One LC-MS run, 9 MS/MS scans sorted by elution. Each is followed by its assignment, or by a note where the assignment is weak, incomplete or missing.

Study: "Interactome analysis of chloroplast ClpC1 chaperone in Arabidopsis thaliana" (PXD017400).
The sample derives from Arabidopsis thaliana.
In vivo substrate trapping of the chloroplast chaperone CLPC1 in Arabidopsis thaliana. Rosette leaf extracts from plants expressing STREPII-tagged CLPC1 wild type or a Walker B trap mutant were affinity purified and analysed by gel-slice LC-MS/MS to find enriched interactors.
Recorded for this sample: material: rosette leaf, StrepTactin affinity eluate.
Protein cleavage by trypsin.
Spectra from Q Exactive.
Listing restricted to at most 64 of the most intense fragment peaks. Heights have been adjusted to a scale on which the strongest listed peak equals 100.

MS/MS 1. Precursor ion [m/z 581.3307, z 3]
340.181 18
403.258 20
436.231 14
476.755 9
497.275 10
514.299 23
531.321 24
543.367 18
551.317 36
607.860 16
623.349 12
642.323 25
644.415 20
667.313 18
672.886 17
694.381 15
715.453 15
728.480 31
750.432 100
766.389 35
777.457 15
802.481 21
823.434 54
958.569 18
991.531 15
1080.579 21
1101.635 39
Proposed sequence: EIELRAEVSAIQAKGK (confidence 0.90)
Theoretical neutral mass: 1740.9734 Da
Precursor mass error: -1.8 ppm
Source protein: Chaperone protein ClpC1, chloroplastic (CLPC1, Q9FI56)
Assignments:
- y5-17, 514.299
- y5, 531.321
- y11^2, 551.317
- b5-18, 623.349
- y6, 644.415
- b6-18, 694.381
- y7, 715.453
- y14^2, 750.432
- y8, 802.481
- b7-18, 823.434
- b10-18, 1080.579
- y11, 1101.635

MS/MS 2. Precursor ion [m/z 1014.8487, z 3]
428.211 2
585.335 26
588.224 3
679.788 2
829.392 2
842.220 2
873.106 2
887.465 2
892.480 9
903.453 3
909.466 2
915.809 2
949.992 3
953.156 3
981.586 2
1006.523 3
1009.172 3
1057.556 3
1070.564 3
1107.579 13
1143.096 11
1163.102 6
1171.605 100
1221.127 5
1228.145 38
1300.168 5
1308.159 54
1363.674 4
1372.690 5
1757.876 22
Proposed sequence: GELQC(+57.02)IGATTLDEYRKHIEKDPALER (confidence 0.45) / GELQC(+57.02)IGATTIDEYRKHIEKDPALER (confidence 0.45)
Mass alone cannot separate the I and L versions.
Assignments (top candidate):
- b4, 428.211
- y5, 585.335
- b8, 829.392
- y14^2, 892.480
- y15^2, 949.992
- y16^2, 1006.523
- precursor-17^3, 1009.172
- y9, 1070.564
- y18^2, 1107.579
- y19^2, 1143.096
- b20-18^2, 1163.102
- y20^2, 1171.605
- y21^2, 1228.145
- y22^2, 1308.159
- y23-17^2, 1363.674

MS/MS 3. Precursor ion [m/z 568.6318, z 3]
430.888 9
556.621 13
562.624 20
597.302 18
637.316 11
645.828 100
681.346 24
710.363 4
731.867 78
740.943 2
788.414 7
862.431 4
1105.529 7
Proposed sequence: QLTAPAGWSGRFWAR (confidence 0.90)
Theoretical neutral mass: 1702.8692 Da
Precursor mass error: +2.6 ppm
Assignments:
- precursor-18^3, 562.624
- y10^2, 597.302
- y11-17^2, 637.316
- y11^2, 645.828
- y12^2, 681.346
- y13^2, 731.867
- y14^2, 788.414
- y7-17, 862.431
- y9-17, 1105.529

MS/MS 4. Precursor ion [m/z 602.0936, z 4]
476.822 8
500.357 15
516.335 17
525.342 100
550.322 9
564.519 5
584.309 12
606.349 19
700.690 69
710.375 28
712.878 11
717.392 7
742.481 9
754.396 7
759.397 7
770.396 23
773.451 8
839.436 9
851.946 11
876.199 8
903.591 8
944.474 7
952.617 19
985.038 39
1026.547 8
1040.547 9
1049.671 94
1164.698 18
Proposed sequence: IIAGTAANMGIDIDPPILEPKKK (confidence 0.60) / none of these (confidence 0.40)
Assignments:
- y4, 500.357
- y9-18^2, 516.335
- y9^2, 525.342
- int. PPILE, 550.322
- y6, 742.481
- y14-17^2, 773.451
- y8, 952.617
- y9, 1049.671
- y10, 1164.698

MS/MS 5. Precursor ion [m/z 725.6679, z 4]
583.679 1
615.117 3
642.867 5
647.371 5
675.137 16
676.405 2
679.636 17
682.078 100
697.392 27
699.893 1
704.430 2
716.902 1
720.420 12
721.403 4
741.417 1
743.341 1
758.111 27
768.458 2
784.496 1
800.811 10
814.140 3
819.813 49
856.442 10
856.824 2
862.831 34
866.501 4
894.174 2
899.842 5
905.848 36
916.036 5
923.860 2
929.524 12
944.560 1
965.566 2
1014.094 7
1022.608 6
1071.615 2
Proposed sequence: LAEEGKLDPVVGRQPQIERVVQILGR (confidence 0.90)
Theoretical neutral mass: 2898.6403 Da
Precursor mass error: +0.7 ppm
Source protein: Chaperone protein ClpC1, chloroplastic (CLPC1, Q9FI56)
Assignments:
- y15^3, 583.679
- y24^4, 679.636
- y18^3, 682.078
- y25^4, 697.392
- y12^2, 704.430
- y19^3, 720.420
- precursor-17^4, 721.403
- b7, 741.417
- y20^3, 758.111
- y13^2, 768.458
- y7, 784.496
- y21^3, 800.811
- y22^3, 819.813
- b8, 856.442
- y23^3, 862.831
- y15-17^2, 866.501
- y24^3, 905.848
- y16-17^2, 916.036
- y25^3, 929.524
- y17-17^2, 965.566
- y18-17^2, 1014.094
- y18^2, 1022.608
- y19-17^2, 1071.615

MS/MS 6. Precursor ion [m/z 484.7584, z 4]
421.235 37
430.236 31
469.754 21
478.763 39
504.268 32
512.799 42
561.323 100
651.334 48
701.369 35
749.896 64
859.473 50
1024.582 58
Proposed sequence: KGLKEAMTPLSEFEDKL (confidence 0.90)
Theoretical neutral mass: 1935.0023 Da
Precursor mass error: +1.1 ppm
Source protein: Elongation factor 2 (LOS1, Q9ASR1)
Assignments:
- b8-18^2, 421.235
- b8^2, 430.236
- b9-18^2, 469.754
- b9^2, 478.763
- y4, 504.268
- y5, 651.334
- b8, 859.473

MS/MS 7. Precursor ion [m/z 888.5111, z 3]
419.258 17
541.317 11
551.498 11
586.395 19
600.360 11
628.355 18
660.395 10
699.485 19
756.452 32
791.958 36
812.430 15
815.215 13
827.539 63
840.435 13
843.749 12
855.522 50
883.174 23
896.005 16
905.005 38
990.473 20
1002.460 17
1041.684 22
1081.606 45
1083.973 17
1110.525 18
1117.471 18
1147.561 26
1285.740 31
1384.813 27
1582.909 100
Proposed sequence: RFQPVKVPEPTVDETIQILKGLR (confidence 0.90)
Theoretical neutral mass: 2662.5170 Da
Precursor mass error: -2.1 ppm
Source protein: Chaperone protein ClpC1, chloroplastic (CLPC1, Q9FI56)
Assignments:
- b7-18^2, 419.258
- b9^2, 541.317
- y5, 586.395
- a5, 600.360
- b5, 628.355
- y6, 699.485
- b6, 756.452
- y14^2, 791.958
- y7, 827.539
- b7, 855.522
- y16-18^2, 896.005
- y16^2, 905.005
- y9, 1041.684
- b9, 1081.606
- y11, 1285.740
- y12, 1384.813
- y14, 1582.909

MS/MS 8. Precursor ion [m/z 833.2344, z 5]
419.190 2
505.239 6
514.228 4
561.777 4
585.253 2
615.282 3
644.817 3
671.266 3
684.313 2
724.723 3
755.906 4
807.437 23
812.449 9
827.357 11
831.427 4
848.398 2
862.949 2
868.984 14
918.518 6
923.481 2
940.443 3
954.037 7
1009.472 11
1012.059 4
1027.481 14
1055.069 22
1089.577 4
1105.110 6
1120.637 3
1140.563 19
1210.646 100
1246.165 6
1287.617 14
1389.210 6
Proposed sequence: RASENGPDLSIFVGDLAPDVSDAVLLETFAGRYPSVKGAK (confidence 0.90)
Theoretical neutral mass: 4161.1382 Da
Precursor mass error: -0.6 ppm
Assignments:
- int. FVGD, 419.190
- b10-18^2, 505.239
- b11-18^2, 561.777
- int. PDVSDA, 585.253
- b6, 615.282
- y14^2, 755.906
- y23^3, 807.437
- y15^2, 812.449
- b8, 827.357
- b17-18^2, 862.949
- y16^2, 868.984
- y17^2, 918.518
- b9, 940.443
- y18^2, 954.037
- b10-18, 1009.472
- b10, 1027.481
- y20^2, 1055.069
- b11, 1140.563
- y23^2, 1210.646
- y24^2, 1246.165
- b12, 1287.617

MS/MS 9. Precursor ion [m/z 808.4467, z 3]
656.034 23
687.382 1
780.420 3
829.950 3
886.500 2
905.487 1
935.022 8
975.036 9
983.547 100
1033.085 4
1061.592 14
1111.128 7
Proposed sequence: AMVGVPPLVWSQTLEAAASRLAR (confidence 0.90)
Theoretical neutral mass: 2422.3155 Da
Precursor mass error: +1.1 ppm
Assignments:
- y13^2, 687.382
- y14^2, 780.420
- y15^2, 829.950
- y16^2, 886.500
- y17^2, 935.022
- y18-17^2, 975.036
- y18^2, 983.547
- y19^2, 1033.085
- y20^2, 1061.592
- y21^2, 1111.128